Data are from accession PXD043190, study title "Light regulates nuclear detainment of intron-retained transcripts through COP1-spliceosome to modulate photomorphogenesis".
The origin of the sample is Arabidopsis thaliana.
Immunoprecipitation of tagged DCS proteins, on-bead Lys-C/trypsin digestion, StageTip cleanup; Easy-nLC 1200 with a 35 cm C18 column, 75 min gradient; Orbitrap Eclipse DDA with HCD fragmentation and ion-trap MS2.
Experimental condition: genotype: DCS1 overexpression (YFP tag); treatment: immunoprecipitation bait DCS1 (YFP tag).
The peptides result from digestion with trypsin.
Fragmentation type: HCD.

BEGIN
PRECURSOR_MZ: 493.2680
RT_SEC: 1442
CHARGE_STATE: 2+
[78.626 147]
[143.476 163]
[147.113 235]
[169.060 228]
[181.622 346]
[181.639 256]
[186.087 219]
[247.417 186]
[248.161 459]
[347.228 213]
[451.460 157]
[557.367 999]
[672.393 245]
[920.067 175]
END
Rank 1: ANQDPLVTK
Certainty: very strong, 99%
Modifications: none
Explained intensity: 65%
Bonds covered: 6 of 8
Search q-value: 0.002
Measured neutral mass: 984.521 Da
Order taken from the database: A1-N2, P5-L6
Matched peaks: y1 +K = 147.113 | y2 +T = 248.161 | y3 +V = 347.228 | y5 +PL = 557.367 | y6 +D = 672.393 | b2 +AN = 186.087 | b2-17 = 169.060